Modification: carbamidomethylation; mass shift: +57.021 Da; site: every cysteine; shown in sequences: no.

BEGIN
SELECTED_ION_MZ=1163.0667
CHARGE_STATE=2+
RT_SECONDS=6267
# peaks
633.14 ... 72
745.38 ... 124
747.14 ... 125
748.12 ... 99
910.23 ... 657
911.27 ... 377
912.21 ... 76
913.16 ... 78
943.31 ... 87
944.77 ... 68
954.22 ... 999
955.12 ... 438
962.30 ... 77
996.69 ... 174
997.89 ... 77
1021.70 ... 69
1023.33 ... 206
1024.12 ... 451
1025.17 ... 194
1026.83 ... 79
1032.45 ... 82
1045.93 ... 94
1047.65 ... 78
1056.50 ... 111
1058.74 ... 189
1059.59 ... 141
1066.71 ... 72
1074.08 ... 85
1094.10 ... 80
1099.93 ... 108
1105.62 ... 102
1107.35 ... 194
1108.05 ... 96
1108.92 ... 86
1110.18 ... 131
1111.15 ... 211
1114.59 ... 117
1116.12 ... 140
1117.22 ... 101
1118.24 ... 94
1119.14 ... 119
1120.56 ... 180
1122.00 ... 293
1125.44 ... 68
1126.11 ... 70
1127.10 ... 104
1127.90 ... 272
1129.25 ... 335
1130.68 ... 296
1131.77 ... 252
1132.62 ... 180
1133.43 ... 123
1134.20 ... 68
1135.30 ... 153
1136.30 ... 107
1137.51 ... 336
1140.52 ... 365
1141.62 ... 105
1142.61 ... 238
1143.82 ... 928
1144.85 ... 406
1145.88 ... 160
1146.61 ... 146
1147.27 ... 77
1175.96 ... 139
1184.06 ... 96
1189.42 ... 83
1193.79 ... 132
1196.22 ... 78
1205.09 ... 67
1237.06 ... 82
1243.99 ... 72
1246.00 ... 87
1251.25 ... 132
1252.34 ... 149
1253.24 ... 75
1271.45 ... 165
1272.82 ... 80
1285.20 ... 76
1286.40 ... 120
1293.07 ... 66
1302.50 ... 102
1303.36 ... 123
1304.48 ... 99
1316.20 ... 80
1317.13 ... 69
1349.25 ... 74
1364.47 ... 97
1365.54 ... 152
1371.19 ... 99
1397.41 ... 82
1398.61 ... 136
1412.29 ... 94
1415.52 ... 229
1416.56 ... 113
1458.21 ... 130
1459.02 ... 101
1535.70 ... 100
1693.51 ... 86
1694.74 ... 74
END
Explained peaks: {"633.14": "y6", "747.14": "y7", "910.23": "y8", "911.27": "y8 isotope", "943.31": "b9-H2O", "1023.33": "y9", "1056.50": "b10-H2O", "1189.42": "b11", "1302.50": "b12", "1364.47": "y12", "1415.52": "b13", "1416.56": "b13 isotope", "1693.51": "y15"}
Possible identities:
#1 SGTTWVSEILDLIYNNGDAEK (confidence 90%)
Modified residues: none | Molecular formula: C102H157N25O37 | Monoisotopic mass: 2324.1172 Da | Precursor mass error: +0.7 ppm | Bonds covered: 7 of 20 | Observed mass: 2324.119 Da

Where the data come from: Sample conditions: material: liver. Protease used: trypsin. Fragmentation mode: CID. The fragment scans are low resolution (about ±0.5 m/z).